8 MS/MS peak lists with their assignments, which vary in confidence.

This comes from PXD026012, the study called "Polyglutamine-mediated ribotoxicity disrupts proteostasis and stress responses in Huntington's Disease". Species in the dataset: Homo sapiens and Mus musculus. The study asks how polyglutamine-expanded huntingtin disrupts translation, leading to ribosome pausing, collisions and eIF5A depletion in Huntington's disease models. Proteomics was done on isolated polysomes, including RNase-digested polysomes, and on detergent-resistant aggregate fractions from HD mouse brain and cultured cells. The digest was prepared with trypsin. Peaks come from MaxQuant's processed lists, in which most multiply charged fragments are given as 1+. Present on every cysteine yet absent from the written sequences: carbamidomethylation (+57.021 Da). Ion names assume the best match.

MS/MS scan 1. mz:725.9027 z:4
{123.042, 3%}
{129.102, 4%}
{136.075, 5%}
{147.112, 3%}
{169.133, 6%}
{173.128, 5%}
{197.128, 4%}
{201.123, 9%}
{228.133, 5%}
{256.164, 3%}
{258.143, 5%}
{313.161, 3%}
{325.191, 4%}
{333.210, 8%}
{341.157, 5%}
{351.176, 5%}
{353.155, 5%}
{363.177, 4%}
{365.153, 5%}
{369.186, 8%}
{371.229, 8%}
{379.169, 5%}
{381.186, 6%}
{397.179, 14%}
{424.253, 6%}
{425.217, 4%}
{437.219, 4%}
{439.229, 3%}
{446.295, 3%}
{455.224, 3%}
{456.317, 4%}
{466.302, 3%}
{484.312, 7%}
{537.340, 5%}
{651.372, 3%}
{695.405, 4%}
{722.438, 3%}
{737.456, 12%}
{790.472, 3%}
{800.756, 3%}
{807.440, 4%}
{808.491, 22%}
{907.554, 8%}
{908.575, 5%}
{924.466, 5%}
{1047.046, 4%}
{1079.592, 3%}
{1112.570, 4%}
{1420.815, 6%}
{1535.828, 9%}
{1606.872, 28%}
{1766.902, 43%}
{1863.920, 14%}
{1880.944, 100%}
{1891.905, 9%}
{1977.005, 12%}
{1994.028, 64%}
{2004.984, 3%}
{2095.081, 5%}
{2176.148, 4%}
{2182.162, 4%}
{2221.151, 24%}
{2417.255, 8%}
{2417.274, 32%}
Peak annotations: 129.102 is y1-H2O; 136.075 is immonium Y; 147.112 is y1; 169.133 is internal-PV-CO; 173.128 is a2; 197.128 is internal-PV; 201.123 is b2; 228.133 is internal-IN; 258.143 is internal-SLG; 333.210 is y3; 371.229 is b4; 424.253 is internal-PVGAV; 446.295 is y4; 456.317 is a5; 466.302 is b5-H2O; 484.312 is b5; 537.340 is internal-PVGAVI; 722.438 is y6; 737.456 is b8; 790.472 is b9-H2O; 808.491 is b9; 907.554 is b10; 1047.046 is y19++; 1420.815 is y13; 1535.828 is y14; 1606.872 is y15; 1766.902 is y16; 1863.920 is y17-NH3; 1880.944 is y17; 1977.005 is y18-NH3; 1994.028 is y18; 2221.151 is y21; 2417.274 is y23
Putative IDs: {"ISLGLPVGAVINCADNTGAKNLYIISVK": "98%"}
Chemical formula: C129H218N34O39S; Precursor error: -0.8 ppm; Observed mass: 2899.582 Da

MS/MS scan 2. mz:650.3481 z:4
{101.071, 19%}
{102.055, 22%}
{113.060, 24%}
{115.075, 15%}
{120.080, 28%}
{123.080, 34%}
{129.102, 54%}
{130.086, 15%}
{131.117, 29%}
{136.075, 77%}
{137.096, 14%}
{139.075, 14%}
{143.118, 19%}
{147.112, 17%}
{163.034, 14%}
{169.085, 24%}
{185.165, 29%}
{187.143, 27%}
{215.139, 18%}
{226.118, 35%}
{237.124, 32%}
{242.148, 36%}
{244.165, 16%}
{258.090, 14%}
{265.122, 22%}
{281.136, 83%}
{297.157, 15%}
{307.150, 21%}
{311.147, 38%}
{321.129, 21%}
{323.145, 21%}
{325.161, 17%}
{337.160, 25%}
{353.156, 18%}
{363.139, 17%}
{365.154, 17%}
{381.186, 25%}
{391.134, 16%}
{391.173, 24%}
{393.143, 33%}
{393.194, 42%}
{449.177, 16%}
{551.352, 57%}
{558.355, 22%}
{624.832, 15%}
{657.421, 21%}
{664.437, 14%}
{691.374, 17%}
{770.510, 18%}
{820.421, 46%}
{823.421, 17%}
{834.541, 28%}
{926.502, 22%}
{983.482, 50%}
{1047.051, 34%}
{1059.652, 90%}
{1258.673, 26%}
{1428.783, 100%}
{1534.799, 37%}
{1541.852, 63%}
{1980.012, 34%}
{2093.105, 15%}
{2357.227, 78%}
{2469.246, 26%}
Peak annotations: 101.071 is immonium Q; 102.055 is immonium E; 129.102 is y1-H2O; 130.086 is y1-NH3; 136.075 is immonium Y; 147.112 is y1; 242.148 is b2; 691.374 is y6; 820.421 is y7; 983.482 is y8; 1047.051 is y18++; 1534.799 is y13; 1980.012 is y17; 2093.105 is y18; 2357.227 is y20
Putative IDs: {"IQTYLESTKPIIDLYEEMGKVK": "90%"}
Chemical formula: C118H192N26O37S; Precursor error: -1.1 ppm; Observed mass: 2597.363 Da

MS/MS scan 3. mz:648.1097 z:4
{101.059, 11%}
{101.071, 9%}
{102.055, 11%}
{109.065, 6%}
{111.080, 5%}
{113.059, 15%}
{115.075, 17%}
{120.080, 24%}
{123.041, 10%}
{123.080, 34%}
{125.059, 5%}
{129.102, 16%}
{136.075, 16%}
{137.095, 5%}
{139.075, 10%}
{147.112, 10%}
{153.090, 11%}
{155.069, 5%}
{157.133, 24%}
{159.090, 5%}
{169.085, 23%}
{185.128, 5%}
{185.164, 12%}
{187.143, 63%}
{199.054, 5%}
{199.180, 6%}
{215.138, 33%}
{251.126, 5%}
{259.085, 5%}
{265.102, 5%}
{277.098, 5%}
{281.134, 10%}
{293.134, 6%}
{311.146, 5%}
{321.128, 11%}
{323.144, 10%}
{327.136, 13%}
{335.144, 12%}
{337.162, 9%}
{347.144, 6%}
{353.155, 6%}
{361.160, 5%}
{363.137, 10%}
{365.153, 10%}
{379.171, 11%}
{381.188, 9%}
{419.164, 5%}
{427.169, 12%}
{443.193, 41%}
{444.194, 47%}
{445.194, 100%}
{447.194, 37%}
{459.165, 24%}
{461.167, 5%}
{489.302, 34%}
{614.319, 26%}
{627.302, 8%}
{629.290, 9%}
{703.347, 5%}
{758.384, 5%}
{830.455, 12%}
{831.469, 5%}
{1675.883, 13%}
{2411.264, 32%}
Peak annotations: 129.102 is y1-H2O; 147.112 is y1; 187.143 is a2; 215.138 is b2; 489.302 is y5; 758.384 is b15-H2O++; 1675.883 is y16
Putative IDs: {"TLTLVDTGIGM(ox)TKADLINNLGTIAK": "40%", "TLTIVDTGIGM(ox)TKADLINNLGTIAK": "20%"}
Observed mass: 2588.410 Da

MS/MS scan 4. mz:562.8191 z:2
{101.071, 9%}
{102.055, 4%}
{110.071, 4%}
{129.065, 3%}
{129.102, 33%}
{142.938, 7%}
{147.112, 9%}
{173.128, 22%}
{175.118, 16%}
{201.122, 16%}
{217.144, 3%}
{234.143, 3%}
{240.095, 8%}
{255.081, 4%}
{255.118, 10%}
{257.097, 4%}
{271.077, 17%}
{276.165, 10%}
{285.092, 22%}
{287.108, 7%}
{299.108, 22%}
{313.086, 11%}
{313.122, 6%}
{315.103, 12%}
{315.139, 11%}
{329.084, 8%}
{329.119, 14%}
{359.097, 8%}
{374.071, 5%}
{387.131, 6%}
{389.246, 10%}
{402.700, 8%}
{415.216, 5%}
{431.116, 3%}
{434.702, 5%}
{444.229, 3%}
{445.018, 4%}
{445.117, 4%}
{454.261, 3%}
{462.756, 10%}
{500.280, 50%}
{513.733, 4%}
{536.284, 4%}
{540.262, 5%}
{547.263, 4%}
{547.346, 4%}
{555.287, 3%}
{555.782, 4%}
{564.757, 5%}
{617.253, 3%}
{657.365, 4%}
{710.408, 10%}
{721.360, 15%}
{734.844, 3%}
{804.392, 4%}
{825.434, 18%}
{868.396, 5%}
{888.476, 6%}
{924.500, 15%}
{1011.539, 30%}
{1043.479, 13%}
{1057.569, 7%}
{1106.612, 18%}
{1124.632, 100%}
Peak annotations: 129.102 is y1-H2O; 147.112 is y1; 173.128 is a2; 201.122 is b2; 234.143 is y2; 415.216 is b4; 462.756 is y8++; 547.346 is y5; 710.408 is y6; 825.434 is y7; 924.500 is y8; 1011.539 is y9
Putative IDs: {"LSVDYGKKSK": "99%"}
Chemical formula: C50H85N13O16; Precursor error: -0.1 ppm; Observed mass: 1123.624 Da

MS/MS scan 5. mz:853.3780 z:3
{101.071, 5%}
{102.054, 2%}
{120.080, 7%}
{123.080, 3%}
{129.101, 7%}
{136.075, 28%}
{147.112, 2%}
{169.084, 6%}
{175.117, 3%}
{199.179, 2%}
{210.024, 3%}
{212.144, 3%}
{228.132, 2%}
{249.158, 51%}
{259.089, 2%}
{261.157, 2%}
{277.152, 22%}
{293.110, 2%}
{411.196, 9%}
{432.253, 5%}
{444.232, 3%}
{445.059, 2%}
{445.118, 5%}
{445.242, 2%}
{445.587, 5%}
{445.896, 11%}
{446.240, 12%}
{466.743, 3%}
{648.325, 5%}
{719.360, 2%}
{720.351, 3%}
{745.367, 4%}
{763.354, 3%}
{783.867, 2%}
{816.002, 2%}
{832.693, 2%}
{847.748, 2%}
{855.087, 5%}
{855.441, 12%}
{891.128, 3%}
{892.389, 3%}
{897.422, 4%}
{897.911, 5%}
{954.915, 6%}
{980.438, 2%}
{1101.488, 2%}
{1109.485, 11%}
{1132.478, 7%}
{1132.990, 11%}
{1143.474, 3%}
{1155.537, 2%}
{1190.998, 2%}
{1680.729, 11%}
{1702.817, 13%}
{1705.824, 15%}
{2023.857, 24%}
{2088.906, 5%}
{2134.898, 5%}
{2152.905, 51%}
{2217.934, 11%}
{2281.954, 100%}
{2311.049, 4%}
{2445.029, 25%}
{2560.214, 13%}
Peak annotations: 101.071 is immonium Q; 102.054 is immonium E; 136.075 is immonium Y; 175.117 is y1; 249.158 is a2; 259.089 is internal-EE; 277.152 is b2; 293.110 is internal-YE; 432.253 is y4; 648.325 is y6; 763.354 is y7; 892.389 is y8; 897.422 is y15++; 954.915 is y16++; 1132.478 is b9-NH3; 1132.990 is y19-NH3++; 1680.729 is y14; 2023.857 is y17; 2088.906 is y18-CH4SO; 2134.898 is y18-H2O; 2152.905 is y18; 2281.954 is y19; 2445.029 is y20
Putative IDs: {"LYEEDDLDRLEQM(ox)EDSEGTVR": "99%"}
Chemical formula: C104H164N28O45S; Precursor error: -0.2 ppm; Observed mass: 2557.112 Da

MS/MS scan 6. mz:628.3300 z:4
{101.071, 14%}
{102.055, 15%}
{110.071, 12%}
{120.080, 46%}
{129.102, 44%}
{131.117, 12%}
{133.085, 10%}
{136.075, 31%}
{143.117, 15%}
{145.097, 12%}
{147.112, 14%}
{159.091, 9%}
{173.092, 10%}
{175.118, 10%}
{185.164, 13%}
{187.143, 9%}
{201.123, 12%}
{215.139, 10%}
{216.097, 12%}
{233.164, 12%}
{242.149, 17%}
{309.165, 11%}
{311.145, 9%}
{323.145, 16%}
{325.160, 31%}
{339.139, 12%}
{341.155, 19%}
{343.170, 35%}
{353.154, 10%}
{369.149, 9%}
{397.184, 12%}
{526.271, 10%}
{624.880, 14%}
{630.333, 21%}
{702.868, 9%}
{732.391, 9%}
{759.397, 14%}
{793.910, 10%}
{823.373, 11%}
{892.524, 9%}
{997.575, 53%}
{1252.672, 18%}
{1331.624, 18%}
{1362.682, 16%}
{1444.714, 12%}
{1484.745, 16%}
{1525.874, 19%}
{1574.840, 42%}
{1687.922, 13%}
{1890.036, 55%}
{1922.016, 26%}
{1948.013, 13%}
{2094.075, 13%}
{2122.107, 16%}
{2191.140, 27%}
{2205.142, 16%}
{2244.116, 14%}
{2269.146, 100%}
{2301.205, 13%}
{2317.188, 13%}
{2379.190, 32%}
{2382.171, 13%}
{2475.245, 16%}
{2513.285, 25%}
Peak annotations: 101.071 is immonium Q; 102.055 is immonium E; 110.071 is immonium H; 120.080 is immonium F; 175.118 is y1; 242.149 is b2; 823.373 is b7; 1362.682 is y12; 1574.840 is y14; 1687.922 is y15; 1922.016 is y17; 2122.107 is y19; 2205.142 is y20-CH4SO; 2269.146 is y20; 2379.190 is y21-H2O
Putative IDs: {"LQM(ox)EAPHIIVGTPGRVFDMLNR": "85%"}
Chemical formula: C110H180N32O31S2; Precursor error: -1.0 ppm; Observed mass: 2509.291 Da

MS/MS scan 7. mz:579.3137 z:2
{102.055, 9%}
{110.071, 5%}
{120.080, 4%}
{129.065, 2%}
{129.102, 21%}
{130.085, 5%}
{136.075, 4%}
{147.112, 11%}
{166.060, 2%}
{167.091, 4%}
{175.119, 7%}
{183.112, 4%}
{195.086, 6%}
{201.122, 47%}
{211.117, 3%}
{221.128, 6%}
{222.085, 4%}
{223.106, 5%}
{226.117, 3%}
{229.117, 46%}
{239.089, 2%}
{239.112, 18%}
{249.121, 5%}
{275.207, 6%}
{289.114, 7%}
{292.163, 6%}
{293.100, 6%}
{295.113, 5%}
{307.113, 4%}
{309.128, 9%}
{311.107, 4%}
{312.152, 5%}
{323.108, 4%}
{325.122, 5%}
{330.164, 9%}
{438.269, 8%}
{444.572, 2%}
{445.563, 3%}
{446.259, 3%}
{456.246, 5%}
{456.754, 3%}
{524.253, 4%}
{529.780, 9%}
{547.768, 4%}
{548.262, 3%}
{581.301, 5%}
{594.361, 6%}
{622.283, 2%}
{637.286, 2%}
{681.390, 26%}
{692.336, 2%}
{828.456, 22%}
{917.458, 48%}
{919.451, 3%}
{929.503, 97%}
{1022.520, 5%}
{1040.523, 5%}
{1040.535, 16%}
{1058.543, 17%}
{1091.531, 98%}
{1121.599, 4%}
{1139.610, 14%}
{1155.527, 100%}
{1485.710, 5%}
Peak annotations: 102.055 is immonium E; 120.080 is immonium F; 129.102 is y1-H2O; 130.085 is y1-NH3; 136.075 is immonium Y; 147.112 is y1; 201.122 is a2; 221.128 is internal-TF-CO; 229.117 is b2; 249.121 is internal-TF; 275.207 is y2; 292.163 is internal-YK; 312.152 is b3-H2O; 330.164 is b3; 438.269 is y3; 456.246 is y8-H2O++; 529.780 is y9++; 594.361 is y5; 681.390 is y6; 828.456 is y7; 929.503 is y8; 1040.535 is y9-H2O; 1058.543 is y9
Putative IDs: {"VETFSGVYKK": "99%"}
Chemical formula: C54H84N12O16; Precursor error: +0.0 ppm; Observed mass: 1156.613 Da

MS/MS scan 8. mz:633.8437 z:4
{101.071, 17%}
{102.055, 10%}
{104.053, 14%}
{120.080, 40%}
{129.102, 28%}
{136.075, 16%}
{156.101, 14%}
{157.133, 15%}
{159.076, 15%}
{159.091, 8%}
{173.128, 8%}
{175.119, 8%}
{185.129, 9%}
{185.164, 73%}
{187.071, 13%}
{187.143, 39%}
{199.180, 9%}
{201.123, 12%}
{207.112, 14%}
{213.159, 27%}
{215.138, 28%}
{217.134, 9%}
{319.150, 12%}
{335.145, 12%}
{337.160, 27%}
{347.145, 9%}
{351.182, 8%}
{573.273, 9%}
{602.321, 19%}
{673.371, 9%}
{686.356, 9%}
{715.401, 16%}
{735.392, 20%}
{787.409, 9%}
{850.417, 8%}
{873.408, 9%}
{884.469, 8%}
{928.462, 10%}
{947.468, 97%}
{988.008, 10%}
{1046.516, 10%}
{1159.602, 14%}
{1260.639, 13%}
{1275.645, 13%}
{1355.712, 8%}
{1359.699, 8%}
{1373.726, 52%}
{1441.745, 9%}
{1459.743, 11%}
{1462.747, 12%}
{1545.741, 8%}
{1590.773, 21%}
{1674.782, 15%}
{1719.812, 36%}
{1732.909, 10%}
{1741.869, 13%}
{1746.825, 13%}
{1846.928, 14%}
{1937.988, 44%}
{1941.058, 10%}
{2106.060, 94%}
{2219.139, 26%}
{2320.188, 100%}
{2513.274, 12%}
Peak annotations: 101.071 is immonium Q; 104.053 is immonium M; 120.080 is immonium F; 136.075 is immonium Y; 159.091 is immonium W; 175.119 is y1; 185.164 is a2; 187.143 is internal-IT-CO; 213.159 is b2; 215.138 is internal-IT; 673.371 is internal-PRQYK; 735.392 is y5; 850.417 is y6; 947.468 is y7; 988.008 is y15++; 1462.747 is y11-NH3; 1732.909 is y13; 2106.060 is y16; 2219.139 is y17; 2320.188 is y18
Putative IDs: {"VITIMQNPRQYKIPDWFLNR": "90%"}
Chemical formula: C117H182N32O29S; Precursor error: -0.6 ppm; Observed mass: 2531.346 Da